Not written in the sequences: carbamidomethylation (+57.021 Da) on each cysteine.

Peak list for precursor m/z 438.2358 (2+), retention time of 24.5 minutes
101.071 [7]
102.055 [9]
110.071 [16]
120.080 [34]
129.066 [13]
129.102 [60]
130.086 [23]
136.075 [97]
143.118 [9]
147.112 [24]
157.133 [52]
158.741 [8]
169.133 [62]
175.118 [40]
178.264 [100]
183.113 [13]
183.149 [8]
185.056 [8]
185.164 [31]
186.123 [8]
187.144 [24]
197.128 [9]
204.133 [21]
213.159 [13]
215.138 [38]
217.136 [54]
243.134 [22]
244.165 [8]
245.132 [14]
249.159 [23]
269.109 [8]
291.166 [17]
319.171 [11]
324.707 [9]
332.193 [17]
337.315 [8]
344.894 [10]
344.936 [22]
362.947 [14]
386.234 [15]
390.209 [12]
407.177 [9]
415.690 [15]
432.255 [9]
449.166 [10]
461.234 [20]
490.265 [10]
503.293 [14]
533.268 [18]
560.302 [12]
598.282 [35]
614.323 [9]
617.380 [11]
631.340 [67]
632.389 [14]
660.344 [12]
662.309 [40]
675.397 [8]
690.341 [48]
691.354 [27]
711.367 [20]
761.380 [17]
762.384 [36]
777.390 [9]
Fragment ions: 147.11 (y1 +K); 204.13 (y2 +G); 332.19 (y3 +Q); 461.23 (y4 +E); 560.30 (y5 +V); 631.34 (y6 +A); 762.38 (y7 +M); 245.13 (b2 +LM); 129.10 (y1-H2O); 130.09 (y1-NH3); 186.12 (y2-H2O); 217.14 (a2); 101.07 (immonium Q); 102.06 (immonium E)
Proposed sequence: LMAVEQGK
Estimated confidence: almost certain, 99%
PTMs: none
Molecular formula: C37H66N10O12S
Calculated monoisotopic mass: 874.4582 Da
Backbone bonds with an ion: 7 of 7
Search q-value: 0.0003
Measured neutral mass: 874.457 Da

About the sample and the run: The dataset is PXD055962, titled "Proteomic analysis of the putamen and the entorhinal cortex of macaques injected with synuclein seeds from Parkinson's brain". Sample conditions: organism: Papio (baboon). Enzyme used for proteolysis: trypsin. Run on Orbitrap Fusion Lumos, fragmented with HCD.